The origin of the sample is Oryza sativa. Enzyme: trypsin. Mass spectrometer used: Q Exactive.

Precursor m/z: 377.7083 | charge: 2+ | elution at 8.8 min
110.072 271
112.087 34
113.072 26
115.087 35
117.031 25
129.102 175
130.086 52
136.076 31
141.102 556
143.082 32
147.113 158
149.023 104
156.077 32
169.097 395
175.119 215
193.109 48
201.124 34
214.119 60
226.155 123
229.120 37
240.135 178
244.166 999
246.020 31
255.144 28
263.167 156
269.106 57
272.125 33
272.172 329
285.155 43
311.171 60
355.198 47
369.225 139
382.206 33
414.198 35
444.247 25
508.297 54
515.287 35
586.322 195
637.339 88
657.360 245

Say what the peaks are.
147.113: y(1)
244.166: y(2)
444.247: y(4)
515.287: y(5)
586.322: y(6)
657.360: y(7)
169.097: b(2)
240.135: b(3)
311.171: b(4)
382.206: b(5)
129.102: y(1)-H2O
130.086: y(1)-NH3
226.155: y(2)-H2O
355.198: y(3)-H2O
285.155: y(6)-NH3 2+
141.102: a(2)
115.087: int(AA-CO)
143.082: int(AA)
214.119: int(AAA)
272.125: int(AAE)

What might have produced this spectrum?
* PAAAAEPK	99%

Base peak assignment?
The m/z 244.166 peak is y(2), meaning the last 2 residues (PK), charge 1+.

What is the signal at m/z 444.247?
Assignment for m/z 444.247: y(4), i.e. the last 4 residues (AEPK), charge 1+.

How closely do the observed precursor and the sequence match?
The calculated m/z is 377.7083, so the error is -0.1 ppm.

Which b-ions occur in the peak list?
b2, b3, b4 and b5.